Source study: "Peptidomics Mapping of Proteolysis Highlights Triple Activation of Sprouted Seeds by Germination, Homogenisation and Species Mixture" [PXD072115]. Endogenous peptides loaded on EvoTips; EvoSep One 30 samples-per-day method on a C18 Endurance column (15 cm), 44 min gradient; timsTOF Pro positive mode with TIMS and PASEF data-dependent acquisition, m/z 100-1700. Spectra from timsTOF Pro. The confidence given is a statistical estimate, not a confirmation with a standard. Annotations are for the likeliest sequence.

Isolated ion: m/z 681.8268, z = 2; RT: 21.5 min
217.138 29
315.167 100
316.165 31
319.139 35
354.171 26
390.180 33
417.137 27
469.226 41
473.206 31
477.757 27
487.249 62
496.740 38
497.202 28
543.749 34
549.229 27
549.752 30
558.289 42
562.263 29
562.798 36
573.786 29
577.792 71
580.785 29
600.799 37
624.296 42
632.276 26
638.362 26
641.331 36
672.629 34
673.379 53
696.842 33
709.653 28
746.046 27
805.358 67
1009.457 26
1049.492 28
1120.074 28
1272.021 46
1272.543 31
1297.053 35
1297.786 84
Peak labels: 319.139 y2; 390.180 y3; 562.263 y5; 805.358 y7; 315.167 b3; 487.249 b5; 558.289 b6
Putative IDs: {"DKATAAGWTAAHY": 0.99}
PTMs: none
Theoretical neutral mass: 1361.6364 Da
Explained intensity: 24%
Backbone bonds with an ion: 6 of 12
Species: Cicer arietinum
Peptide ends: one end was not made by the enzyme
Residues the ladder does not order: D1-A3, T4-A5, G7-W8, T9-A10, H12-Y13